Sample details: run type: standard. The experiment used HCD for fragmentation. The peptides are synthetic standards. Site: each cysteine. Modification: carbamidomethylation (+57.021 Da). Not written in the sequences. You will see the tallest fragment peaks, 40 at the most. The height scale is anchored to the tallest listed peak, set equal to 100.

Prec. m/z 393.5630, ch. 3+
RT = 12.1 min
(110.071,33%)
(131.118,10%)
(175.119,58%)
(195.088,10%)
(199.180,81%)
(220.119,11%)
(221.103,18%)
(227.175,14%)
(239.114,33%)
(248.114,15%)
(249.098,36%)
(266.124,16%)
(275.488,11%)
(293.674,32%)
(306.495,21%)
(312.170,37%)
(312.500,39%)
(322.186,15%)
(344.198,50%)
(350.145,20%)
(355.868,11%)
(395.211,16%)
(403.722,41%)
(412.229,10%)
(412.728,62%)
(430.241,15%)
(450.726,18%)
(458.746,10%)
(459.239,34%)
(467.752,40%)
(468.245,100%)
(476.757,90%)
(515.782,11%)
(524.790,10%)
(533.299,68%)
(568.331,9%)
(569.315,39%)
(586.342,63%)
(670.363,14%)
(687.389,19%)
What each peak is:
110.071  immonium H
175.119  y1
199.180  a2
221.103  int HT-H2O
227.175  b2
239.114  int HT
266.124  int QH
275.488  y7 3+
293.674  y5 2+
344.198  y6 2+
355.868  y9 3+
403.722  y7-H2O 2+
412.229  int PSAR
412.728  y7 2+
467.752  y8-H2O 2+
468.245  y8-NH3 2+
476.757  y8 2+
524.790  y9-NH3 2+
533.299  y9 2+
568.331  y5-H2O
569.315  y5-NH3
586.342  y5
670.363  y6-NH3
687.389  y6
Matches:
1. LLQHTPSARR (high)
Modified residues: none | Molecular formula: C50H87N19O14 | Calculated mass: 1177.6680 Da | Explained intensity: 75% | Cleavages seen: 6 of 9